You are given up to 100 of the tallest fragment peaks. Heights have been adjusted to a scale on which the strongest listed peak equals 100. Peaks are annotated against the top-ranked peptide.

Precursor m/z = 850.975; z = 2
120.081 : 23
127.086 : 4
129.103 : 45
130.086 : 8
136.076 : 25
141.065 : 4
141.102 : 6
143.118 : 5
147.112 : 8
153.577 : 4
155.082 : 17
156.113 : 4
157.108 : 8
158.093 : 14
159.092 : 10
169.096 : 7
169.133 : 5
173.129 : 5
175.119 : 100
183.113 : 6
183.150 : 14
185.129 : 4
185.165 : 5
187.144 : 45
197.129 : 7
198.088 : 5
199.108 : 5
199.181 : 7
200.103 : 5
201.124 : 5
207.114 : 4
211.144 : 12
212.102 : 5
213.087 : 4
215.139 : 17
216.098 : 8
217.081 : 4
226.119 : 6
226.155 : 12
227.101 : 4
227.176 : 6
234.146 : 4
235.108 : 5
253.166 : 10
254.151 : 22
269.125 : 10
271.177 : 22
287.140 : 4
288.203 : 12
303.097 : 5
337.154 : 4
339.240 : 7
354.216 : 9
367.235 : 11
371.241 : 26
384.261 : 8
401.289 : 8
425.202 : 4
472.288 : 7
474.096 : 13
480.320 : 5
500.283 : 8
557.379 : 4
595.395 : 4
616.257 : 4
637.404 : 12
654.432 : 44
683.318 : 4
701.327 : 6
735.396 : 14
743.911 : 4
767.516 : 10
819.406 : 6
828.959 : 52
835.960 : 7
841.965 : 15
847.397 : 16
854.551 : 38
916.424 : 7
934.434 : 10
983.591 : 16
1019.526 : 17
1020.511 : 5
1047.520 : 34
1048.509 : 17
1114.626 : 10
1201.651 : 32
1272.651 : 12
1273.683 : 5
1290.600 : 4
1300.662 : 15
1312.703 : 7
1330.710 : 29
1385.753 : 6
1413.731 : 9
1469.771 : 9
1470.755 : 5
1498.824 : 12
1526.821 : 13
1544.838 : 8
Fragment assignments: 127.09 internal PG-CO | 155.08 internal PG | 157.11 y1-H2O | 158.09 y1-NH3 | 173.13 internal SL-CO | 175.12 y1 | 183.11 internal SL-H2O | 183.15 internal LP-CO | 187.14 a2 | 197.13 b2-H2O | 199.18 internal IL-CO | 201.12 internal SL | 211.14 internal LP | 215.14 b2 | 217.08 internal ES | 227.18 internal IL | 254.15 internal PGV | 271.18 y2-NH3 | 288.20 y2 | 354.22 b3-NH3 | 367.24 internal LPGV | 371.24 b3 | 384.26 y7^2+ | 401.29 y3 | 472.29 a4 | 480.32 internal PGVIL | 500.28 b4 | 557.38 y5 | 637.40 y6-NH3 | 654.43 y6 | 701.33 b6-NH3 | 735.40 y13-NH3^2+ | 743.91 y13^2+ | 767.52 y7 | 819.41 a7 | 841.97 parent-H2O^2+ | 847.40 b7 | 854.55 y8 | 916.42 b8-H2O | 934.43 b8 | 983.59 y9 | 1019.53 a9 | 1047.52 b9 | 1114.63 y10 | 1201.65 y11 | 1300.66 b12 | 1312.70 y12-H2O | 1330.71 y12 | 1385.75 a13 | 1413.73 b13 | 1469.77 y13-NH3 | 1498.82 a14 | 1526.82 b14
Matches:
- TLRESMESLPGVILR: secure
Calculated monoisotopic mass: 1699.9291 Da | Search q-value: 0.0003 | Protein: Putative TonB-dependent receptor (NITMOv2_0554, A0A0K2G7T3) | Protein positions: 155-169 | Precursor neutral mass: 1699.935 Da | Order not shown by the fragments: T1-L2, G11-V12

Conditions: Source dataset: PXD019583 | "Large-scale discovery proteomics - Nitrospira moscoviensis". Sample source (organism): Nitrospira moscoviensis. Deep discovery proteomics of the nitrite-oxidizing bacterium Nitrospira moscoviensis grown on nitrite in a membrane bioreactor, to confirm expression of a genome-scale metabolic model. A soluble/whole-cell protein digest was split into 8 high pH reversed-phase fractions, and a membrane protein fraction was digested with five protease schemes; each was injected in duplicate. Experimental condition: strain: M-1; genome: NZ_CP011801.1; material: cells; medium: NOB mineral salts medium with nitrite; setting: membrane bioreactor, steady state; extract: membrane protein fraction (DDM solubilised). The proteins were cleaved with trypsin. The measurements were made on Q Exactive.